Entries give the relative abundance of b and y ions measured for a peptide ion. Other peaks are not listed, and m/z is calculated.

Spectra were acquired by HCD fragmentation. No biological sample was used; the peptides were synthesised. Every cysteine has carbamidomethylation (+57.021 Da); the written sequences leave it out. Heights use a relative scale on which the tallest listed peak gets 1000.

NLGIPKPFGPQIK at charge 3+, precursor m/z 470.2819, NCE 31
147.113,70 <y1>
228.134,192 <b2>
243.158,7 <y4²⁺>
260.197,44 <y2>
285.156,68 <b3>
393.729,198 <y7²⁺>
398.240,7 <b4>
457.777,77 <y8²⁺>
485.308,54 <y4>
506.303,462 <y9²⁺>
511.295,7 <b10²⁺>
542.330,136 <y5>
562.845,37 <y10²⁺>
591.356,213 <y11²⁺>
647.898,23 <y12²⁺>
689.398,90 <y6>
786.451,1000 <y7>
867.509,3 <b8>
914.546,46 <y8>
1011.599,139 <y9>

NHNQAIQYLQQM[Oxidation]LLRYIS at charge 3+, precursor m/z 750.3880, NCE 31
106.050,68 <y1>
110.071,29 <immonium H>
219.134,142 <y2>
252.109,315 <b2>
283.128,154 <b5²⁺>
339.670,257 <b6²⁺>
366.152,71 <b3>
382.197,25 <y3>
403.699,472 <b7²⁺>
485.230,823 <b8²⁺>
494.211,188 <b4>
520.284,35 <y8²⁺>
538.298,458 <y4>
541.773,281 <b9²⁺>
565.248,686 <b5>
605.802,41 <b10²⁺>
651.382,191 <y5>
669.831,133 <b11²⁺>
678.332,804 <b6>
743.349,276 <b12²⁺>
764.466,195 <y6>
786.416,515 <y12²⁺>
799.891,93 <b13²⁺>
806.390,1000 <b7>
856.433,69 <b14²⁺>
911.502,151 <y7>
934.483,980 <b15²⁺>
969.454,807 <b8>
1016.015,651 <b16²⁺>
1039.560,222 <y8>
1082.538,289 <b9>
1167.619,198 <y9>
1210.596,103 <b10>
1280.703,37 <y10>

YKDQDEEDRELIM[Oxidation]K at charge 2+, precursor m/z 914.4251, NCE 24
292.166,414 <b2>
294.148,700 <y2>
407.193,276 <b3>
407.232,263 <y3>
650.278,454 <b5>
711.332,807 <y11²⁺>
768.846,720 <y12²⁺>
805.460,263 <y6>
832.893,278 <y13²⁺>
841.372,1000 <b13²⁺>
1023.390,445 <b8>
1178.572,369 <y9>
1308.534,251 <b10>
1421.618,431 <b11>
1421.658,431 <y11>
1534.702,541 <b12>
1536.685,248 <y12>

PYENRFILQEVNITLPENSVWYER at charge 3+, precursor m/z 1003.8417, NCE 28
175.119,35 <y1>
261.123,37 <b2>
304.162,23 <y2>
390.166,26 <b3>
404.193,8 <b6²⁺>
460.735,16 <b7²⁺>
467.225,44 <y3>
504.209,7 <b4>
517.277,21 <b8²⁺>
581.306,102 <b9²⁺>
590.275,178 <y9²⁺>
645.828,355 <b10²⁺>
646.817,89 <y10²⁺>
653.304,79 <y4>
660.310,27 <b5>
695.362,132 <b11²⁺>
752.373,250 <y5>
752.383,250 <b12²⁺>
753.883,10 <y12²⁺>
807.378,38 <b6>
808.925,98 <b13²⁺>
839.405,37 <y6>
859.449,43 <b14²⁺>
860.439,11 <y14²⁺>
915.991,11 <b15²⁺>
920.462,153 <b7>
953.448,87 <y7>
1033.547,152 <b8>
1082.490,47 <y8>
1161.605,103 <b9>
1179.543,1000 <y9>
1253.658,4 <y20²⁺>
1290.648,101 <b10>
1292.627,164 <y10>
1389.716,71 <b11>
1393.675,245 <y11>
1503.759,39 <b12>
1506.759,34 <y12>
1616.843,20 <b13>
1620.802,52 <y13>
1717.891,10 <b14>
1719.870,10 <y14>
1830.975,25 <b15>

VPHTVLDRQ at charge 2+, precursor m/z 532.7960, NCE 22
147.076,3 <y1>
197.128,26 <b2>
303.178,16 <y2>
334.187,30 <b3>
434.735,1000 <y7²⁺>
435.235,369 <b4>
459.761,14 <b8²⁺>
483.262,177 <y8²⁺>
531.289,26 <y4>
534.303,12 <b5>
630.357,32 <y5>
731.405,50 <y6>
762.414,7 <b7>
868.464,50 <y7>

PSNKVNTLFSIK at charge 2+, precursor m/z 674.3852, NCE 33
147.113,574 <y1>
185.092,229 <b2>
260.197,274 <y2>
299.135,226 <b3>
347.229,500 <y3>
371.198,20 <b7²⁺>
427.230,335 <b4>
427.740,27 <b8²⁺>
494.297,402 <y4>
525.321,145 <y9²⁺>
526.298,264 <b5>
544.790,63 <b10²⁺>
582.343,208 <y10²⁺>
607.381,176 <y5>
625.859,378 <y11²⁺>
640.341,86 <b6>
708.429,186 <y6>
741.389,37 <b7>
822.472,924 <y7>
854.473,126 <b8>
921.540,1000 <y8>
1001.541,80 <b9>
1049.635,285 <y9>
1088.573,155 <b10>
1163.678,185 <y10>
1201.658,77 <b11>
1250.710,186 <y11>

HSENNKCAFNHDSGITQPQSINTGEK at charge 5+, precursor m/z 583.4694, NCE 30
147.113,46 <y1>
225.098,88 <b2>
276.155,14 <y2>
333.177,85 <y3>
354.141,12 <b3>
355.664,10 <b6²⁺>
434.225,121 <y4>
435.680,35 <b7²⁺>
447.191,12 <b11³⁺>
468.184,33 <b4>
471.198,39 <b8²⁺>
485.534,92 <b12³⁺>
487.251,612 <y9²⁺>
514.544,74 <b13³⁺>
533.552,468 <b14³⁺>
544.733,11 <b9²⁺>
548.267,381 <y5>
571.246,143 <b15³⁺>
582.227,50 <b5>
601.754,47 <b10²⁺>
604.929,255 <b16³⁺>
647.615,103 <b17³⁺>
661.352,225 <y6>
670.283,63 <b11²⁺>
710.322,89 <b6>
727.797,69 <b12²⁺>
730.373,40 <y14²⁺>
748.384,1000 <y7>
771.313,38 <b13²⁺>
799.824,403 <b14²⁺>
856.366,342 <b15²⁺>
876.442,123 <y8>
906.890,117 <b16²⁺>
970.919,46 <b17²⁺>
973.495,343 <y9>

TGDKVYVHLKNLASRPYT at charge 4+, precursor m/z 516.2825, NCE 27
120.066,207 <y1>
159.076,70 <b2>
274.103,38 <b3>
283.129,13 <y2>
332.669,16 <b6²⁺>
347.680,10 <y6²⁺>
380.182,54 <y3>
382.203,10 <b7²⁺>
402.198,41 <b4>
404.222,23 <y7²⁺>
419.231,29 <b11³⁺>
433.910,101 <y11³⁺>
450.732,107 <b8²⁺>
456.926,159 <b12³⁺>
466.933,10 <y12³⁺>
480.605,165 <b13³⁺>
501.267,88 <b5>
507.274,150 <b9²⁺>
521.288,22 <y13³⁺>
525.291,32 <y9²⁺>
536.283,51 <y4>
554.310,10 <y14³⁺>
561.649,122 <b15³⁺>
571.322,81 <b10²⁺>
581.833,93 <y10²⁺>
594.000,33 <b16³⁺>
597.009,62 <y15³⁺>
623.315,1000 <y5>
628.343,107 <b11²⁺>
635.351,80 <y16³⁺>
648.355,403 <b17³⁺>
650.362,189 <y11²⁺>
654.358,173 <y17³⁺>
664.330,107 <b6>
684.885,74 <b12²⁺>
694.352,328 <y6>
699.896,34 <y12²⁺>
720.404,18 <b13²⁺>
763.398,78 <b7>
781.428,21 <y13²⁺>
807.436,45 <y7>
830.962,22 <y14²⁺>
921.479,26 <y8>